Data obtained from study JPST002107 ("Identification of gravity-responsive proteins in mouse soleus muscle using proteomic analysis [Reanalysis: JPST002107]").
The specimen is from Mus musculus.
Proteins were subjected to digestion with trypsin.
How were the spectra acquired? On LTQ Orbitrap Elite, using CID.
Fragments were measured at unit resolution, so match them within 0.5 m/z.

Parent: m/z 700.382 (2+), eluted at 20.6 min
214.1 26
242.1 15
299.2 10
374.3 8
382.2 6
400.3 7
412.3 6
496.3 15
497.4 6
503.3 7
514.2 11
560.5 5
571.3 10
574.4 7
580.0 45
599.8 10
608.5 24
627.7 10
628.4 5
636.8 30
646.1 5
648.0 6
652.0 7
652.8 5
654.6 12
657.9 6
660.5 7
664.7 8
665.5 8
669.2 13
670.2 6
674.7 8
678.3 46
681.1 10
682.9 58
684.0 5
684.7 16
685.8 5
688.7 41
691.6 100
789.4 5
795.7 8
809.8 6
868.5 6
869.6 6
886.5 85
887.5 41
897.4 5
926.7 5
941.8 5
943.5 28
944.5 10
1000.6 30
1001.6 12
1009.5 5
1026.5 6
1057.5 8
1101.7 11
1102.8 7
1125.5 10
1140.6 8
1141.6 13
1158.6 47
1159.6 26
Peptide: (+57.02)-ALGTNPTNAEVKK (prob. 55%)
Annotated peaks:
m/z 214.1: a2
m/z 242.1: b2
m/z 299.2: b3
m/z 374.3: y3
m/z 382.2: b4-H2O
m/z 400.3: b4
m/z 496.3: b5-H2O
m/z 503.3: y4
m/z 514.2: b5
m/z 574.4: y5
m/z 580.0: y11++
m/z 627.7: b12++ or y12-H2O++
m/z 636.8: y12++
m/z 688.7: y6
m/z 691.6: precursor-H2O++
m/z 789.4: y7
m/z 868.5: y8-H2O
m/z 886.5: y8
m/z 887.5: y8 isotope
m/z 897.4: b9
m/z 1000.6: y9
m/z 1001.6: y9 isotope
m/z 1009.5: b10-NH3
m/z 1026.5: b10
m/z 1101.7: y10
m/z 1102.8: y10 isotope
m/z 1125.5: b11
m/z 1140.6: y11-H2O
m/z 1141.6: y11-NH3
m/z 1158.6: y11
m/z 1159.6: y11 isotope